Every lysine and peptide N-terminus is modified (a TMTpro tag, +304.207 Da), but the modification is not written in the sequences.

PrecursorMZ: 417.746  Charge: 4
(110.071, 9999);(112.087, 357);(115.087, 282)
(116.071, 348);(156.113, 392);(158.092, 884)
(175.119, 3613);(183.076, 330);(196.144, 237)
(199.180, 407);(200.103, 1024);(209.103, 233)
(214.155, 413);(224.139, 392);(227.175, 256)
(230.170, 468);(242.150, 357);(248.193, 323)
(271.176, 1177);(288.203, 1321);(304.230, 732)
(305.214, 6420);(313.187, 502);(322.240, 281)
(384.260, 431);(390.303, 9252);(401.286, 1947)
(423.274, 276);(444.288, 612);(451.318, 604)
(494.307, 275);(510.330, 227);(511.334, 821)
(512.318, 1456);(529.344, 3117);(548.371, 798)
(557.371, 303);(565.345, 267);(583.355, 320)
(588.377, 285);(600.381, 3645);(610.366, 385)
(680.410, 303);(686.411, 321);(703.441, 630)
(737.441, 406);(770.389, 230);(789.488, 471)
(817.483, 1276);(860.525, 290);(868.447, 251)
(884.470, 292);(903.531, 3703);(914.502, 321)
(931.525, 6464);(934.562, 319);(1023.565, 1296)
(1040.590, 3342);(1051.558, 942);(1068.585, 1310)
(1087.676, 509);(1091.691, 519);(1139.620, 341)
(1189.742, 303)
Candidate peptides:
* RLENNHAQLLR	firm
Modified residues: only the fixed ones; Chemical formula: C65[13C]7H123N23[15N]2O20; Monoisotopic mass: 1666.9552 Da; Matched intensity: 74%; Protein: Caveolae-associated protein 2 (Cavin2, Q63918); Position in protein: 141-151
Identified fragments:
(110.071, 9999) "immonium H";(112.087, 357) "immonium R-NH3";(115.087, 282) "n/a"
(116.071, 348) "n/a";(156.113, 392) "n/a";(158.092, 884) "y1-NH3"
(175.119, 3613) "y1";(183.076, 330) "n/a";(196.144, 237) "n/a"
(199.180, 407) "internal LL-CO";(200.103, 1024) "internal AQ";(209.103, 233) "internal HA"
(214.155, 413) "internal QL-CO";(224.139, 392) "n/a";(227.175, 256) "internal LL"
(230.170, 468) "n/a";(242.150, 357) "internal QL";(248.193, 323) "n/a"
(271.176, 1177) "y2-NH3";(288.203, 1321) "y2";(304.230, 732) "n/a"
(305.214, 6420) "tag ion";(313.187, 502) "internal AQL";(322.240, 281) "n/a"
(384.260, 431) "y3-NH3";(390.303, 9252) "n/a";(401.286, 1947) "y3"
(423.274, 276) "n/a";(444.288, 612) "n/a";(451.318, 604) "n/a"
(494.307, 275) "n/a";(510.330, 227) "n/a";(511.334, 821) "y4-H2O"
(512.318, 1456) "y4-NH3";(529.344, 3117) "y4";(548.371, 798) "n/a"
(557.371, 303) "b2-NH3";(565.345, 267) "n/a";(583.355, 320) "y5-NH3"
(588.377, 285) "n/a";(600.381, 3645) "y5";(610.366, 385) "n/a"
(680.410, 303) "n/a";(686.411, 321) "b3-NH3";(703.441, 630) "b3"
(737.441, 406) "y6";(770.389, 230) "n/a";(789.488, 471) "a4"
(817.483, 1276) "b4";(860.525, 290) "n/a";(868.447, 251) "n/a"
(884.470, 292) "n/a";(903.531, 3703) "a5";(914.502, 321) "b5-NH3"
(931.525, 6464) "b5";(934.562, 319) "n/a";(1023.565, 1296) "n/a"
(1040.590, 3342) "a6";(1051.558, 942) "b6-NH3";(1068.585, 1310) "b6"
(1087.676, 509) "n/a";(1091.691, 519) "n/a";(1139.620, 341) "b7"
(1189.742, 303) "n/a"

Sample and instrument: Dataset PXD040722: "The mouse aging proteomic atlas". Derived from Mus musculus. The sample: strain: C57BL/6J; genotype: wild type; mixed in run: ages 6, 15, 24 and 30 months. Digestion: trypsin. Measurements were performed with Orbitrap Fusion Lumos as the instrument.